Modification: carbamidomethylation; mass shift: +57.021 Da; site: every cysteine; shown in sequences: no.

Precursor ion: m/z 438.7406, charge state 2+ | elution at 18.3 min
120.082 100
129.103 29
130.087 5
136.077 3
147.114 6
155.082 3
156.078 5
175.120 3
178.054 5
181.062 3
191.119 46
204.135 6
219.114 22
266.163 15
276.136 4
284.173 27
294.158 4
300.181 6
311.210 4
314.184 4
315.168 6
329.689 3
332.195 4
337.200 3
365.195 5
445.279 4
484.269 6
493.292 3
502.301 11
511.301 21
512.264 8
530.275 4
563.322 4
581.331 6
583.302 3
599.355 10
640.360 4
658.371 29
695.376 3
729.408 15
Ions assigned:
147.114 → y1
284.173 → y2
511.301 → y5
658.371 → y6
329.689 → y6^2
729.408 → y7
219.114 → b2
129.103 → y1-18
130.087 → y1-17
266.163 → y2-18
191.119 → a2
276.136 → internal-FAG
294.158 → internal-GVH
365.195 → internal-AGVH
120.082 → Imm-F
Assignment: FAFAGVHK 99%
Calculated monoisotopic mass: 875.4654 Da
Precursor error: +1.5 ppm
Intensity explained: 74%
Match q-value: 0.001
Organism: Kuenenia stuttgartiensis
Precursor neutral mass: 875.467 Da

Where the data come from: The sample analysed here came from Candidatus Kuenenia stuttgartensis. Experimental condition: run type: fraction series; strain: CSTR1; material: cell extract; extract: size exclusion fraction F18 (0.5 mL); fraction: F18. The protein sample was treated with trypsin for digestion. The measurements used Orbitrap Fusion as the mass spectrometer and HCD for fragmentation.